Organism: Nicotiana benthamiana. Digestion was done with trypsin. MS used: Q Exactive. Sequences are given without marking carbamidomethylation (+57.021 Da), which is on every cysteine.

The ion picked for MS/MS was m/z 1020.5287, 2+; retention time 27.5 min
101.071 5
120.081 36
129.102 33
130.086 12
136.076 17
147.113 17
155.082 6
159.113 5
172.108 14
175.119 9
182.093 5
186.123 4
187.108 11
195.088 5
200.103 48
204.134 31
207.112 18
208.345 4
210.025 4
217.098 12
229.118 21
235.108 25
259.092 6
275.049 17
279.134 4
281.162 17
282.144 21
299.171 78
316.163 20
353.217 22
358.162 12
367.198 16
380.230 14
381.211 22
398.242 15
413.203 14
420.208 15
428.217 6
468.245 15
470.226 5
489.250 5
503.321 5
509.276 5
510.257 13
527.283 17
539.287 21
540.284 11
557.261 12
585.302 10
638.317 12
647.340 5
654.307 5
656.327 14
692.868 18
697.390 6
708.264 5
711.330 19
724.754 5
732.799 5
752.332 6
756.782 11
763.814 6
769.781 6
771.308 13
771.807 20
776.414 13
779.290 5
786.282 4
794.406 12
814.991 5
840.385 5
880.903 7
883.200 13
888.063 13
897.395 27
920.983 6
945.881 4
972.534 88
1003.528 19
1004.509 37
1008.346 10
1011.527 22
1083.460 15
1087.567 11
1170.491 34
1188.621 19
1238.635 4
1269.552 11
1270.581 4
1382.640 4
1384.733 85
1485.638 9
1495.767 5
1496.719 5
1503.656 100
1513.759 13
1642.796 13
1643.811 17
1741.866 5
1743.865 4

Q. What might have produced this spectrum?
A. QAVVEEPVTDPVSGEKVEK
Match confidence: 0.99

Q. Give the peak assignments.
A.
147.11 y1
503.32 y4
776.41 y7
972.53 y9
1087.57 y10
1188.62 y11
1384.73 y13
692.87 y13++
1513.76 y14
1642.80 y15
1741.87 y16
920.98 y17++
200.10 b2
299.17 b3
398.24 b4
527.28 b5
656.33 b6
129.10 y1-H2O
130.09 y1-NH3
1495.77 y14-H2O
182.09 b2-H2O
281.16 b3-H2O
282.14 b3-NH3
380.23 b4-H2O
381.21 b4-NH3
509.28 b5-H2O
510.26 b5-NH3
638.32 b6-H2O
101.07 a1
172.11 a2
1011.53 precursor-H2O++
159.11 int. VS-CO
187.11 int. VS
229.12 int. VE
259.09 int. EE
358.16 int. VEE
413.20 int. PVTD
470.23 int. PVSGE
1643.81 y15 13C

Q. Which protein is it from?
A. V-type proton ATPase subunit a (LOC104234171, A0A1U7XGE0, Nicotiana sylvestris), residues 222 to 240 (shared; other genes: 1).

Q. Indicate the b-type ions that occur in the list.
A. b2, b3, b4, b5 and b6.